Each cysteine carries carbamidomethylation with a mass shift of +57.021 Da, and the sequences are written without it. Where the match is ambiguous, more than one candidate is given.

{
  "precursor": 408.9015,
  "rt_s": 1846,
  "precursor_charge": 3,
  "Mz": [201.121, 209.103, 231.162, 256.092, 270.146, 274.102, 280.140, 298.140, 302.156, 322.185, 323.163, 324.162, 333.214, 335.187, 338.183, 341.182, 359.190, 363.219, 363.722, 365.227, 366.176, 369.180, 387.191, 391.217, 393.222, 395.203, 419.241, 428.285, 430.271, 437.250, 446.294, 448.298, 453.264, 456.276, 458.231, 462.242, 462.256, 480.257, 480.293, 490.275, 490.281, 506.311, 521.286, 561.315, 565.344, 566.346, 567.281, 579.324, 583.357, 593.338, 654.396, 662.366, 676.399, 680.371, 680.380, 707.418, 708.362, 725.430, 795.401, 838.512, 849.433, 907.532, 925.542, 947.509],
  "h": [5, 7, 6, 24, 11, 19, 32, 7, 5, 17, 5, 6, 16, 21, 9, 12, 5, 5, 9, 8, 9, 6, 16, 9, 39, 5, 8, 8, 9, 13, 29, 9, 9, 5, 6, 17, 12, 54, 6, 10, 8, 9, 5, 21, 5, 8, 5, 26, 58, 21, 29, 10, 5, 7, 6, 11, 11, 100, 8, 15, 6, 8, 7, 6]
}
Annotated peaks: internal-ADS-H2O at 256.092, internal-ADS at 274.102, internal-AAH at 280.140, internal-AHL at 322.185, y3 at 333.214, internal-HLS at 338.183, a4 at 359.190, y7++ at 363.219, b4-H2O at 369.180, b4 at 387.191, internal-IAAH at 393.222, y4-H2O at 428.285, internal-HLSV at 437.250, y4 at 446.294, y5-H2O at 565.344, y5 at 583.357, y6 at 654.396, y7-H2O at 707.418, y7 at 725.430, y8 at 838.512, y9-H2O at 907.532, y9 at 925.542
Sequence: LADSIAAHLSVK
Match confidence: firm, 99%
Precursor mass error: -3.8 ppm
Matched intensity: 52%
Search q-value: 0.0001
Species: Caulobacter vibrioides
Precursor neutral mass: 1223.683 Da
Stretches of unproven order: L1-D3, S10-K12

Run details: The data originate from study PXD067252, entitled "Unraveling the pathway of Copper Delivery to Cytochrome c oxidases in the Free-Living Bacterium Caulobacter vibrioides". The material is from Caulobacter vibrioides NA1000. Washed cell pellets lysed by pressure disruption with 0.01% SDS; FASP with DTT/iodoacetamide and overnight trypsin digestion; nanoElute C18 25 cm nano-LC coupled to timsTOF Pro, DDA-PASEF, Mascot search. Sample conditions: strain: NA1000; material: whole cells. Enzyme: trypsin. Source instrument: timsTOF Pro.